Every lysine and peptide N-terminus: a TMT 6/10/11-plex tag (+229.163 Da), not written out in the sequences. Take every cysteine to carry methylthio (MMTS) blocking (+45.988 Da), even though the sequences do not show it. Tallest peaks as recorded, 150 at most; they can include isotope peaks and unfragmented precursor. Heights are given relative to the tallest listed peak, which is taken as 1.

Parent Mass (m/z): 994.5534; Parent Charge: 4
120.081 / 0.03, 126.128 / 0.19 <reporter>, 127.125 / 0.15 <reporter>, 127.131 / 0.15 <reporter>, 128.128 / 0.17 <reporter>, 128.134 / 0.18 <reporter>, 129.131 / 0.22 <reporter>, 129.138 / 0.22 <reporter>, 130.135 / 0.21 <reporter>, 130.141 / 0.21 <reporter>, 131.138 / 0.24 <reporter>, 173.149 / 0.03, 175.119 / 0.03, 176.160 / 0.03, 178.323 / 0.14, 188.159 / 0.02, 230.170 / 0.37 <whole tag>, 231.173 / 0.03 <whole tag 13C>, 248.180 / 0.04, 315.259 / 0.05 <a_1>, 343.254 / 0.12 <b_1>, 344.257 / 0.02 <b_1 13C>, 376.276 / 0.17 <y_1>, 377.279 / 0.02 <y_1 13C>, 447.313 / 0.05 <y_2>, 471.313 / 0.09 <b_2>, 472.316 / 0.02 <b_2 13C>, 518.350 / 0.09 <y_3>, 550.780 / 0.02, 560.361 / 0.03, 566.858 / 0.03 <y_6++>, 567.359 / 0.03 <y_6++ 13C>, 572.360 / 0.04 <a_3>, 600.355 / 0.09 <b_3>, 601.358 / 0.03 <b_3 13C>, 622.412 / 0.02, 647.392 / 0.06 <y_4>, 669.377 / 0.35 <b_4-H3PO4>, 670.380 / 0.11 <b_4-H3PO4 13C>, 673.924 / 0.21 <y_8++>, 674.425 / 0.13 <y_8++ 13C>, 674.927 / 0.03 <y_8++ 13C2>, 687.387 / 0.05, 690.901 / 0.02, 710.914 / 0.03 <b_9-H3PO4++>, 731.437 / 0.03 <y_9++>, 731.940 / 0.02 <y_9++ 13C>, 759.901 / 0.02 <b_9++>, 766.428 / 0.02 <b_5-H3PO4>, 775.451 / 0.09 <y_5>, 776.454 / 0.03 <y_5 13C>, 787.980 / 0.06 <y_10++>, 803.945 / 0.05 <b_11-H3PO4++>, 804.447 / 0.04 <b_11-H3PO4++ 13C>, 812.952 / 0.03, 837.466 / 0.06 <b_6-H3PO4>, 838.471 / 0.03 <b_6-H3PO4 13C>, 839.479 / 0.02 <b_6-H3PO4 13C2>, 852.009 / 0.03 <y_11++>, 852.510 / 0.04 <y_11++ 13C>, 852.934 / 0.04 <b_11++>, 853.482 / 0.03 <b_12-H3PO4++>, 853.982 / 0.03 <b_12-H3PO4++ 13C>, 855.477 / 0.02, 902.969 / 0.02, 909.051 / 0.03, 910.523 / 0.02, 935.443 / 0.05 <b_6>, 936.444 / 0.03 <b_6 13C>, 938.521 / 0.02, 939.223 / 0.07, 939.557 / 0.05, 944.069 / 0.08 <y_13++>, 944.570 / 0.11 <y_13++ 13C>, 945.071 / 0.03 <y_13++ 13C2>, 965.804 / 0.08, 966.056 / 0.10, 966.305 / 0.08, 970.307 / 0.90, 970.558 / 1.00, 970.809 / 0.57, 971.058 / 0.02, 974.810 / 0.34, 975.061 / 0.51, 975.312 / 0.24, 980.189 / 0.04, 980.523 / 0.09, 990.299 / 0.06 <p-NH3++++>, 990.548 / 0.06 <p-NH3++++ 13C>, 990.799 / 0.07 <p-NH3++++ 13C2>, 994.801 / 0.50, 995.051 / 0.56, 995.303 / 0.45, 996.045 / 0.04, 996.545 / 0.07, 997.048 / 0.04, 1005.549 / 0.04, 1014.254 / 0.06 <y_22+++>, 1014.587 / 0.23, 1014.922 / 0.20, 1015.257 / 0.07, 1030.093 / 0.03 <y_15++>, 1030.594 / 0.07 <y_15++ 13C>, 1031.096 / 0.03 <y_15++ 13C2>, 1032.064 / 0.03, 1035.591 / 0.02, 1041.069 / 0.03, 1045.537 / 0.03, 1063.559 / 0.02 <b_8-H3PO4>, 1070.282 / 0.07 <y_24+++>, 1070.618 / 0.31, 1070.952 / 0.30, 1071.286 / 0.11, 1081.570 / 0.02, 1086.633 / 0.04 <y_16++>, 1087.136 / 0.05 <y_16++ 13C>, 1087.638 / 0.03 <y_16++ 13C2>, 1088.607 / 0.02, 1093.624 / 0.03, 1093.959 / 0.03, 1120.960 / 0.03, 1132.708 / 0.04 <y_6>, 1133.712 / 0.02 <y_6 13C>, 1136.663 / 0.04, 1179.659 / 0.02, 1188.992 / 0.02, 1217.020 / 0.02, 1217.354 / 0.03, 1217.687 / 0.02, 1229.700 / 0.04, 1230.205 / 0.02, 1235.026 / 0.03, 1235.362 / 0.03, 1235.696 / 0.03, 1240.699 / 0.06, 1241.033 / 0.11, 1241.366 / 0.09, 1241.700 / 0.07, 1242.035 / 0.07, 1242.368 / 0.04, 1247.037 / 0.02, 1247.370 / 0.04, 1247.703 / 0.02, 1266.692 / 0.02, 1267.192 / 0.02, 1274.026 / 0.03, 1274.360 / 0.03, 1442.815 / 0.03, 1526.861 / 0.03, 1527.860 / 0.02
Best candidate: LQES(ph)PAPEKGEVLGDALQLDTLKQEAAK
Confidence: almost certain
Other possibilities: -
Cleavages seen: 20 of 27
Protein match: Nuclear mitotic apparatus protein 1 (Numa1, E9Q7G0)

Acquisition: This one is from Mus musculus. Recorded for this sample: strain: C57BL/6J; material: quadriceps muscle; extract: TiO2 phosphopeptide enrichment (acetyl-lysine flow-through); sex: male; mixed groups: young, aged, aged + Corylin, pooled reference. The proteins were cleaved with trypsin. Spectra from Orbitrap Fusion Lumos.